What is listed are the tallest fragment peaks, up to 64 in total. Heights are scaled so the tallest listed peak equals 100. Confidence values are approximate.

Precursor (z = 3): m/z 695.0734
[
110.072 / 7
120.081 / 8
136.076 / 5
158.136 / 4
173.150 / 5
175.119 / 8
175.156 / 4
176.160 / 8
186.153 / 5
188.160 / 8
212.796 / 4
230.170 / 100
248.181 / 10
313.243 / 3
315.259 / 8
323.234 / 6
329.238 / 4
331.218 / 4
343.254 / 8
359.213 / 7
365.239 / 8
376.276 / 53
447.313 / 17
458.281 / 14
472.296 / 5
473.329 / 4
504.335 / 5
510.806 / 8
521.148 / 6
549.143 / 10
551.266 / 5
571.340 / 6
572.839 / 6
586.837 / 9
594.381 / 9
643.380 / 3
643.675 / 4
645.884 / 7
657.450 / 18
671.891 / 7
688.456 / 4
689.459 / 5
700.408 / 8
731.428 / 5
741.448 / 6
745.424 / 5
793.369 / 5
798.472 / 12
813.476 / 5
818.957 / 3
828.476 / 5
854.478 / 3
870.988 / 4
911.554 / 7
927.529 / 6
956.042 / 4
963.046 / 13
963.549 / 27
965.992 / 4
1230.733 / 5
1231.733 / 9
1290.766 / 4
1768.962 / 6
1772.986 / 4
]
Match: [+229.1629]-LDNNK[+229.1629]ELGFFAK[+229.1629]
Assignment confidence: 0.99
Formula: C88[13C]12H158N19[15N]3O25
Mass error: -4.7 ppm
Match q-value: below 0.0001
Source protein: isocitrate dehydrogenase (NADP(+)) (IDH1, A0A9L0TM63)
Location: 573-584
Measured neutral mass: 2082.198 Da
Order not fixed by the main ion series: N3-E6
Ion assignments:
[
110.072 / 7 "n/a"
120.081 / 8 "imm F"
136.076 / 5 "n/a"
158.136 / 4 "n/a"
173.150 / 5 "n/a"
175.119 / 8 "n/a"
175.156 / 4 "n/a"
176.160 / 8 "n/a"
186.153 / 5 "n/a"
188.160 / 8 "n/a"
212.796 / 4 "n/a"
230.170 / 100 "cleaved tag"
248.181 / 10 "n/a"
313.243 / 3 "n/a"
315.259 / 8 "a1"
323.234 / 6 "n/a"
329.238 / 4 "n/a"
331.218 / 4 "n/a"
343.254 / 8 "b1"
359.213 / 7 "n/a"
365.239 / 8 "n/a"
376.276 / 53 "y1"
447.313 / 17 "y2"
458.281 / 14 "b2"
472.296 / 5 "n/a"
473.329 / 4 "n/a"
504.335 / 5 "n/a"
510.806 / 8 "n/a"
521.148 / 6 "n/a"
549.143 / 10 "n/a"
551.266 / 5 "n/a"
571.340 / 6 "n/a"
572.839 / 6 "n/a"
586.837 / 9 "b6²⁺"
594.381 / 9 "y3"
643.380 / 3 "b7²⁺"
643.675 / 4 "n/a"
645.884 / 7 "n/a"
657.450 / 18 "n/a"
671.891 / 7 "b8²⁺"
688.456 / 4 "n/a"
689.459 / 5 "n/a"
700.408 / 8 "n/a"
731.428 / 5 "n/a"
741.448 / 6 "y4"
745.424 / 5 "b9²⁺"
793.369 / 5 "n/a"
798.472 / 12 "y5"
813.476 / 5 "y10²⁺"
818.957 / 3 "b10²⁺"
828.476 / 5 "n/a"
854.478 / 3 "b11²⁺"
870.988 / 4 "y11²⁺"
911.554 / 7 "y6"
927.529 / 6 "n/a"
956.042 / 4 "n/a"
963.046 / 13 "n/a"
963.549 / 27 "n/a"
965.992 / 4 "n/a"
1230.733 / 5 "n/a"
1231.733 / 9 "n/a"
1290.766 / 4 "n/a"
1768.962 / 6 "n/a"
1772.986 / 4 "n/a"
]

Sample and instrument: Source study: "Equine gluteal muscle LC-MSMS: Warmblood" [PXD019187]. The sample analysed here came from Equus caballus. The study asks which molecular changes drive myofibrillar myopathy (MFM) in Warmblood horses. Gluteus medius biopsies from 5 MFM and 4 control Warmblood horses were profiled by TMT10 quantitative proteomics alongside a separate mRNA-seq dataset. Sample details: strain: Warmblood; material: gluteus medius muscle; mixed groups: myofibrillar myopathy and control horses in one TMT10 set; extract: RIPA buffer protein extract, tryptic peptides. The digestion used trypsin. The mass spectrometer was Q Exactive HF.